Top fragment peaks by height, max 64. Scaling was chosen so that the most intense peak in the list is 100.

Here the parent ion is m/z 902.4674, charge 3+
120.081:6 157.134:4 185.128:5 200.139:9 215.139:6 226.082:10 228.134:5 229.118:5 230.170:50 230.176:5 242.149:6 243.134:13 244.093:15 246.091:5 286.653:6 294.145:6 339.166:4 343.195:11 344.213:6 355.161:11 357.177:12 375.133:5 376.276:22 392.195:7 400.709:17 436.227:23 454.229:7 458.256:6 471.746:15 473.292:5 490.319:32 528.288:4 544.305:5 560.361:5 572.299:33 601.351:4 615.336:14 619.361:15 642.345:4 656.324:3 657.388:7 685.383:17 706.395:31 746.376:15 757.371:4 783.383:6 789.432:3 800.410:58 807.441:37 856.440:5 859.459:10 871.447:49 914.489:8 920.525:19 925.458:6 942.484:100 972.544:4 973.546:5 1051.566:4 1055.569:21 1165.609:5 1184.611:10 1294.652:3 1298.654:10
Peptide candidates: {"(+229.16)-NNNIDAAIENIENMLTSENK(+229.16)": "almost certain"}
Elemental formula: C107[13C]8H191N29[15N]2O41S
Error: +2.2 ppm
Matched intensity: 78%
Bonds covered: 19 of 19
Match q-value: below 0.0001
Protein match: Leucine-rich PPR motif-containing protein, mitochondrial (LRPPRC, P42704)
Protein positions: 1190-1209
Organism: Homo sapiens
Precursor neutral mass: 2704.380 Da
Labelled peaks:
376.276 y1 +K(+229.16)
490.319 y2 +N
619.361 y3 +E
706.395 y4 +S
807.441 y5 +T
920.525 y6 +L
1051.566 y7 +M
1165.609 y8 +N
1294.652 y9 +E
344.213 b1 +(+229.16)-N
458.256 b2 +N
572.299 b3 +N
685.383 b4 +I
800.410 b5 +D
871.447 b6 +A
942.484 b7 +A
1055.569 b8 +I
1184.611 b9 +E
1298.654 b10 +N
473.292 y2-17
601.351 y3-18
789.432 y5-18
783.383 b5-17
925.458 b7-17
544.305 a3
657.388 a4
914.489 a7
157.134 int AI-28
185.128 int AI
200.139 int NI-28
215.139 int LT
226.082 int EN-18
228.134 int NI
229.118 int ID
243.134 int IE
244.093 int EN
246.091 int NM
339.166 int IEN-18
357.177 int IEN
375.133 int ENM
230.170 intact tag

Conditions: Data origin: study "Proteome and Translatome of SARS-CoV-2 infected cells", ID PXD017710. Organism(s): Homo sapiens. Recorded for this sample: run type: fraction series; material: cells; fraction: 3. Proteins were proteolysed with trypsin. Acquisition details: instrument Q Exactive HF, fragmentation HCD.